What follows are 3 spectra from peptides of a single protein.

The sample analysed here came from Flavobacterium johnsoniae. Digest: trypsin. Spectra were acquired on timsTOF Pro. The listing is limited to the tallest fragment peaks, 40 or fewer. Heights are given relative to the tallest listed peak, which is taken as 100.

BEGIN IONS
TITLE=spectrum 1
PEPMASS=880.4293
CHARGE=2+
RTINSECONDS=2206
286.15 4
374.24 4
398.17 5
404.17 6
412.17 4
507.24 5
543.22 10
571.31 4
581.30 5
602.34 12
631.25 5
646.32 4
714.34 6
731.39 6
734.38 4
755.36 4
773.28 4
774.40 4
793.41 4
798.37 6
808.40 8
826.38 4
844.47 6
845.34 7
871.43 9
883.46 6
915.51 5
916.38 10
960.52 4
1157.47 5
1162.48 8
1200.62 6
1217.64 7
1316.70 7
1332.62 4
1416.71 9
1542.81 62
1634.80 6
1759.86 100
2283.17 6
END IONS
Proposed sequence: GC(cam)PEVSSQALEDLKVQ
Assignment confidence: firm
Fragment matches: 374.24 (y3), 602.34 (y5), 731.39 (y6), 844.47 (y7), 915.51 (y8), 1217.64 (y11), 1316.70 (y12), 1542.81 (y14), 543.22 (b5), 845.34 (b8), 916.38 (b9), 1200.62 (y11-NH3), 871.43 (prec-H2O 2+)

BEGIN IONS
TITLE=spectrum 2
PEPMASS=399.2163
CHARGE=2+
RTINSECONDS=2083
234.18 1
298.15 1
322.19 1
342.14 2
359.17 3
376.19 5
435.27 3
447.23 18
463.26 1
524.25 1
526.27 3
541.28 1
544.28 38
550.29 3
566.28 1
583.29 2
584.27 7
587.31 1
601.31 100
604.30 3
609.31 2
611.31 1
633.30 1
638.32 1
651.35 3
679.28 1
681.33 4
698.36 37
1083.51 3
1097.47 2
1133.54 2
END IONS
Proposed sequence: VPGPASNR
Assignment confidence: firm
Fragment matches: 376.19 (y3), 447.23 (y4), 544.28 (y5), 601.31 (y6), 698.36 (y7), 359.17 (y3-NH3), 526.27 (y5-H2O), 583.29 (y6-H2O), 584.27 (y6-NH3), 681.33 (y7-NH3)

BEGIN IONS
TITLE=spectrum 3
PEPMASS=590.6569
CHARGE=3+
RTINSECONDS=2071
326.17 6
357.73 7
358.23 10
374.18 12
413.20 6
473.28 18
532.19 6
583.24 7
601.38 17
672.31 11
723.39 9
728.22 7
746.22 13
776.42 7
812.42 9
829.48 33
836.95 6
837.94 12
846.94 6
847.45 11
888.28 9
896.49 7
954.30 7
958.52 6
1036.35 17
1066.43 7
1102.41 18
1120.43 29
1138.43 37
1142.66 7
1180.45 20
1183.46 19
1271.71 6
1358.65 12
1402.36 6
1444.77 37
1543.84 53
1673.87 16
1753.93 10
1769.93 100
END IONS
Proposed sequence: PEVSSQALEDLKVQAR
Assignment confidence: firm
Fragment matches: 473.28 (y4), 601.38 (y5), 357.73 (y6 2+), 829.48 (y7), 958.52 (y8), 1142.66 (y10), 1444.77 (y13), 1543.84 (y14), 836.95 (y15 2+), 326.17 (b3), 413.20 (b4), 812.42 (b8), 1769.93 (prec)

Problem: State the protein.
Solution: Thrombospondin type 3 repeat-containing protein (SAMN05444388_109118, A0A1M5S404).

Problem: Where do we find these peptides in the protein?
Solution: VPGPASNR (346-353), GCPEVSSQALEDLKVQ (354-369), PEVSSQALEDLKVQAR (356-371).

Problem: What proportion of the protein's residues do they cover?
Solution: In residues: 26 of 487, or 5%.